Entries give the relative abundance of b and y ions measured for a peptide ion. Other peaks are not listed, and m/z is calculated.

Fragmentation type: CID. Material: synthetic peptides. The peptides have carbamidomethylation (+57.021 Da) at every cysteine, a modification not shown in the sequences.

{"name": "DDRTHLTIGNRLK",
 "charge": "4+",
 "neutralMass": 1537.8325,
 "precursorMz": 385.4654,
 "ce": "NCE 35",
 "mzs": [130.602, 139.438, 147.113, 177.452, 196.459, 208.653, 209.094, 231.061, 244.609, 260.197, 280.472, 305.531, 318.166, 337.174, 351.217, 375.188, 384.900, 387.162, 416.298, 420.204, 427.222, 436.933, 457.793, 464.916, 475.276, 476.746, 488.210, 505.257, 526.322, 530.341, 562.278, 576.846, 587.362, 625.269, 640.329, 700.446, 712.410, 738.353, 801.494, 839.401, 914.578, 952.485, 1009.506],
 "intensities": [10, 1, 11, 1, 1, 2, 1, 5, 2, 4, 3, 6, 1, 4, 55, 12, 1, 1, 6, 33, 98, 35, 100, 75, 4, 7, 13, 11, 9, 7, 2, 1, 59, 48, 3, 10, 1, 2, 2, 1, 1, 1, 1],
 "assignment": ["y2++", "y3+++", "y1+", "y4+++", "y5+++", "y3++", "b5+++", "b2+", "b4++", "y2+", "b7+++", "y8+++", "b8+++", "b9+++", "y9+++", "b10+++", "y10+++", "b3+", "y3+", "b7++", "b11+++", "y11+++", "y8++", "b12+++", "y12+++", "b8++", "b4+", "b9++", "y9++", "y4+", "b10++", "y10++", "y5+", "b5+", "b11++", "y6+", "y12++", "b6+", "y7+", "b7+", "y8+", "b8+", "b9+"]}

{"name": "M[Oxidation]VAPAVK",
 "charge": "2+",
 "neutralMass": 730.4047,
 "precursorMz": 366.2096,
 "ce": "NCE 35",
 "mzs": [147.113, 207.639, 243.158, 246.181, 247.111, 292.692, 317.218, 318.148, 414.271, 415.201, 485.308, 486.238, 584.377, 585.307],
 "intensities": [5, 1, 2, 2, 28, 1, 2, 11, 24, 8, 100, 33, 8, 11],
 "assignment": ["y1+", "y4++", "y5++", "y2+", "b2+", "y6++", "y3+", "b3+", "y4+", "b4+", "y5+", "b5+", "y6+", "b6+"]}

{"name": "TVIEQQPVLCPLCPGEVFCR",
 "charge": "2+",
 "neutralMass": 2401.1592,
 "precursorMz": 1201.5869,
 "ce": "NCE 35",
 "mzs": [335.150, 443.250, 482.218, 571.309, 581.286, 697.804, 699.367, 710.329, 754.346, 767.350, 796.420, 864.403, 895.488, 916.436, 980.466, 1008.572, 1024.434, 1101.529, 1137.518, 1168.603, 1234.571, 1265.656, 1378.740, 1394.601, 1507.685, 1538.771, 1606.754, 1635.823, 1692.845, 1703.807, 1821.887, 1831.865, 1920.956, 1959.924],
 "intensities": [1, 2, 9, 3, 9, 1, 15, 2, 1, 3, 1, 100, 10, 5, 7, 25, 33, 13, 4, 39, 91, 1, 15, 67, 27, 33, 3, 1, 1, 55, 3, 5, 6, 1],
 "assignment": ["y2+", "b4+", "y3+", "b5+", "y4+", "y11++", "b6+", "y5+", "y12++", "y6+", "b7+", "y7+", "b8+", "y15++", "y16++", "b9+", "y8+", "y18++", "y9+", "b10+", "y10+", "b11+", "b12+", "y11+", "y12+", "b13+", "y13+", "b14+", "b15+", "y14+", "b16+", "y15+", "b17+", "y16+"]}

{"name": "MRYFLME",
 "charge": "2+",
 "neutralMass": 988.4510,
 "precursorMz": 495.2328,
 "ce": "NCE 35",
 "mzs": [148.060, 279.101, 288.149, 299.644, 356.186, 392.185, 421.706, 429.713, 451.212, 539.253, 598.281, 702.317, 711.365, 842.405, 858.418],
 "intensities": [16, 35, 5, 1, 2, 7, 33, 7, 3, 1, 13, 9, 67, 100, 5],
 "assignment": ["y1+", "y2+", "b2+", "b4++", "b5++", "y3+", "b6++", "y6++", "b3+", "y4+", "b4+", "y5+", "b5+", "b6+", "y6+"]}

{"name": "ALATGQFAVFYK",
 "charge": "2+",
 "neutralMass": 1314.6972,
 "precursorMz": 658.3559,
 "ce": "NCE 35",
 "mzs": [185.128, 256.166, 310.176, 357.213, 414.235, 451.742, 457.245, 480.253, 530.777, 542.293, 556.313, 566.295, 622.837, 627.350, 689.362, 760.399, 774.419, 859.467, 902.477, 959.499, 1006.536, 1060.546, 1131.583, 1169.599],
 "intensities": [1, 11, 20, 14, 6, 1, 87, 2, 10, 15, 33, 100, 7, 28, 9, 17, 31, 51, 22, 74, 20, 61, 58, 18],
 "assignment": ["b2+", "b3+", "y2+", "b4+", "b5+", "y7++", "y3+", "y8++", "y9++", "b6+", "y4+", "y10++", "y11++", "y5+", "b7+", "b8+", "y6+", "b9+", "y7+", "y8+", "b10+", "y9+", "y10+", "b11+"]}